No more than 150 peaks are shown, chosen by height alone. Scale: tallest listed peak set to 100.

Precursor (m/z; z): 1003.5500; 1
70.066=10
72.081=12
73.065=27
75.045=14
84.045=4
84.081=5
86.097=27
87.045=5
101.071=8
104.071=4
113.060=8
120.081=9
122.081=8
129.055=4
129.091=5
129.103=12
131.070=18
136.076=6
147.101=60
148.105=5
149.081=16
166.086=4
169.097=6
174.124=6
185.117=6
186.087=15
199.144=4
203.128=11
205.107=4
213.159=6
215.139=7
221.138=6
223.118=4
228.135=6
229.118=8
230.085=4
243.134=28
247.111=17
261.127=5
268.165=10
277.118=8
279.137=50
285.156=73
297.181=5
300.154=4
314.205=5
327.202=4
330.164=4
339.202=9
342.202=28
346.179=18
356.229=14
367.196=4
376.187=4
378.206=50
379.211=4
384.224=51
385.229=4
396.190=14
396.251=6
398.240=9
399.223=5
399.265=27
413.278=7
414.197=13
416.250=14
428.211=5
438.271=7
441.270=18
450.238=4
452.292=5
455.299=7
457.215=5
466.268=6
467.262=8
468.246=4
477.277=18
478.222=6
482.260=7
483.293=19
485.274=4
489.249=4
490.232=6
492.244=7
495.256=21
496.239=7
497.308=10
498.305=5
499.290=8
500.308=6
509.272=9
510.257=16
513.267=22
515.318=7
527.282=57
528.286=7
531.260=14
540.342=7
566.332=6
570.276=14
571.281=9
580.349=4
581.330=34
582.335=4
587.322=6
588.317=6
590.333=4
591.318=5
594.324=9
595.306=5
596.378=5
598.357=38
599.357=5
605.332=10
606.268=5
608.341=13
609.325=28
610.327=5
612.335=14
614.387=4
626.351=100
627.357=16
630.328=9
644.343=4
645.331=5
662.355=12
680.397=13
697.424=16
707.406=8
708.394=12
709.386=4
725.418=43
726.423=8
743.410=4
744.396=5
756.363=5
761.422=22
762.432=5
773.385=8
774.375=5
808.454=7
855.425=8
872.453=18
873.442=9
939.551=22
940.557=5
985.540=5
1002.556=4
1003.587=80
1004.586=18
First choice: LEVGQVVM[+15.9949]L
Chance of being right: 99%
Mods: oxidation on M8
Formula: C44H78N10O14S
Protein match: E3 ubiquitin-protein ligase UHRF1 (UHRF1, Q96T88)
Residues: 217-225
Neutral mass: 1002.543 Da
Order not fixed by the main ion series: L1-E2
Peak labels: 279.14 y2, 378.21 y3, 477.28 y4, 605.33 y5, 662.36 y6, 761.42 y7, 243.13 b2, 342.20 b3, 399.22 b4, 527.28 b5, 626.35 b6, 725.42 b7, 872.45 b8, 261.13 y2-H2O, 413.28 y4-CH4SO, 645.33 y6-NH3, 744.40 y7-NH3, 873.44 y8-NH3, 509.27 b5-H2O, 510.26 b5-NH3, 608.34 b6-H2O, 609.33 b6-NH3, 707.41 b7-H2O, 708.39 b7-NH3, 808.45 b8-CH4SO, 855.43 b8-NH3, 215.14 a2, 314.21 a3, 499.29 a5, 598.36 a6, 697.42 a7, 939.55 precursor-CH4SO, 985.54 precursor-H2O, 285.16 internal VGQ, 327.20 internal QVV, 346.18 internal VVM[+15.9949], 384.22 internal VGQV, 414.20 internal EVGQ, 72.08 imm(V), 84.05 imm(E-H2O), 86.10 imm(L/I), 101.07 imm(Q), 379.21 y3 iso1, 385.23 internal VGQV iso1, 528.29 b5 iso1, 599.36 a6 iso1, 610.33 b6-NH3 iso1, 627.36 b6 iso1, 726.42 b7 iso1, 762.43 y7 iso1, 940.56 precursor-CH4SO iso1

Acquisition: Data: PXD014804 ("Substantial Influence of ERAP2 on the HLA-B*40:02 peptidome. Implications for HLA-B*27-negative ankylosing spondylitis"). The sample under study is from Homo sapiens. Experimental condition: strain: HMy2.C1R transfected with HLA-B*40:02; material: B lymphoblastoid cells; extract: HLA class I-bound peptides (W6/32 immunoaffinity, acid elution). Prep note: protease digestion skipped. Acquisition details: instrument Q Exactive, fragmentation HCD.